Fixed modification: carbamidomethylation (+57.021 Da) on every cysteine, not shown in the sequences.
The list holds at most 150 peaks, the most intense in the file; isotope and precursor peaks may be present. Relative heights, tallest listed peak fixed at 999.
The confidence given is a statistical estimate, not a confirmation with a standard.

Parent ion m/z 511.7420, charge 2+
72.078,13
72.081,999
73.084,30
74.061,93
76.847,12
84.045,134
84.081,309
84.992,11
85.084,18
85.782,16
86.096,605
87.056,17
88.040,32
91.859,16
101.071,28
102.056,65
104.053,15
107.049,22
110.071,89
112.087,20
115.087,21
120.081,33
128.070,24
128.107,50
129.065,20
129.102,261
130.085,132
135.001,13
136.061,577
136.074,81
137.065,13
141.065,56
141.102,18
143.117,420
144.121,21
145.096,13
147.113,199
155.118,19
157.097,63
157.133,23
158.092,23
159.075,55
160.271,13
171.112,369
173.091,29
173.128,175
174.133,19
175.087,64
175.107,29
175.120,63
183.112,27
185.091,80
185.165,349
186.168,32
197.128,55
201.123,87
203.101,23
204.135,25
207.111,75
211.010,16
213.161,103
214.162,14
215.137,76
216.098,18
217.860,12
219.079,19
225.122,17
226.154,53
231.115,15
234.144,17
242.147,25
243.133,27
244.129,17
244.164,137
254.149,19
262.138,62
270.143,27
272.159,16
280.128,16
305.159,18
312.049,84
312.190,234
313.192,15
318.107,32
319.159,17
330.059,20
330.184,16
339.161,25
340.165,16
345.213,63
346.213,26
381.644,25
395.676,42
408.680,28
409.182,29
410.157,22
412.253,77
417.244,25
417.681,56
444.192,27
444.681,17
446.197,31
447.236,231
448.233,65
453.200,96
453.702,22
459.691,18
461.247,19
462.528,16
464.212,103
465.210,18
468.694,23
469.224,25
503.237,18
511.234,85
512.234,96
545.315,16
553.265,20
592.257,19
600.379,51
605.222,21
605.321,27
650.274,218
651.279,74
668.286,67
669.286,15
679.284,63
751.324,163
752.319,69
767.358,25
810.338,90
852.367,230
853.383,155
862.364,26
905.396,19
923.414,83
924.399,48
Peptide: LVMSGSEDGK (strong, 95%)
Mods: none; Calculated mass: 1021.4750 Da; Precursor error: -5.4 ppm; Explained intensity: 35%; Protein match: GID complex subunit 7 (GID7, P25569); Location: 673-682; Protein's organism: Saccharomyces cerevisiae
Peaks accounted for: y1 (147.11), y2 (204.14), y3 (319.16), y6 (592.26), y7 (679.28), y8 (810.34), b2 (213.16), y1-H2O (129.10), y1-NH3 (130.09), y9-H2O^2 (446.20), a2 (185.17), parent-NH3^2 (503.24), V immonium (72.08), E-H2O immonium (84.05), K-NH3 immonium (84.08), L/I immonium (86.10), D immonium (88.04), E immonium (102.06), M immonium (104.05), V immonium isotope (73.08), K-NH3 immonium isotope (85.08), a2 isotope (186.17), b2 isotope (214.16)

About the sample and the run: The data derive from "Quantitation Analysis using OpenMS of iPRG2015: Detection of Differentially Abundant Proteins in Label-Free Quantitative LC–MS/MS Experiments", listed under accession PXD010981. The sample originates from Saccharomyces cerevisiae. Recorded for this sample: strain: S288c (ATCC 204508); material: tryptic digest of whole cells with spiked-in protein digests; spike-in mixture: sample 1. Proteolytic enzyme: trypsin. Precursors were fragmented using HCD; instrument: Q Exactive.